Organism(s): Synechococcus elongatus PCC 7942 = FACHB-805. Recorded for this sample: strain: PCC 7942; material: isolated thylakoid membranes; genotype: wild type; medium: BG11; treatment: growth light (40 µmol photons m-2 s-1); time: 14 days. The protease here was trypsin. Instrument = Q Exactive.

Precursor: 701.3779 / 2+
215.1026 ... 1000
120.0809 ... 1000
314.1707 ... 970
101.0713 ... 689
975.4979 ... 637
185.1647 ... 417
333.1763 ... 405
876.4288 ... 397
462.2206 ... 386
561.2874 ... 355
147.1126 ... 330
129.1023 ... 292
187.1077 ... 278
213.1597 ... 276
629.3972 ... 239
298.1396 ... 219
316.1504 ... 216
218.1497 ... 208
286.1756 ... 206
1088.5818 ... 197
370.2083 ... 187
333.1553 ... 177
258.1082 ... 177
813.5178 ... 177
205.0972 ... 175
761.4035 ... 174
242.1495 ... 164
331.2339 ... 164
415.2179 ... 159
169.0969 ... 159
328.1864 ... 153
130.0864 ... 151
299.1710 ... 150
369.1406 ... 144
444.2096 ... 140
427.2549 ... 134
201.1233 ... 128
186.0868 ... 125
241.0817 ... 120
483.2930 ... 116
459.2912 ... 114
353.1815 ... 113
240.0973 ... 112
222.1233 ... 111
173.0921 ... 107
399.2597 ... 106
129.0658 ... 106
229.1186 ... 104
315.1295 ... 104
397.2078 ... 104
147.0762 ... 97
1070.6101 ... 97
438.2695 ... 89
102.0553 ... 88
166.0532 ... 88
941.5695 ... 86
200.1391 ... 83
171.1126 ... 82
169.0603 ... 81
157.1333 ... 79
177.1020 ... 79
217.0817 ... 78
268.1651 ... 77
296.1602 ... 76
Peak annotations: y1 +K at 147.1126; y3 +GE at 333.1763; y4 +E at 462.2206; y5 +V at 561.2874; y7 +TV at 761.4035; y8 +D at 876.4288; y9 +V at 975.4979; y10 +I at 1088.5818; b2 +VD at 215.1026; b3 +V at 314.1707; b4 +I at 427.2549; y1-H2O at 129.1023; y1-NH3 at 130.0864; y3-NH3 at 316.1504; y4-H2O at 444.2096; b3-H2O at 296.1602; a2 at 187.1077; a3 at 286.1756; a4 at 399.2597; internal-VI-CO at 185.1647; internal-TV at 201.1233; internal-VI at 213.1597; internal-DT at 217.0817; internal-VE at 229.1186; internal-DVI at 328.1864; internal-VDTV at 415.2179; imm. E at 102.0553
Best hit: VDVIVDTVVEGEK
Match confidence: high, 99%
Modified residues: none | Chemical formula: C61H104N14O23 | Calculated mass: 1400.7399 Da | Share of listed intensity explained: 56% | Bonds covered: 9 of 12 | From protein: Bacterial nucleoid protein Hbs (Synpcc7942_2248, Q31KZ1) | Residues: 29-41 | Protein's organism: Synechococcus elongatus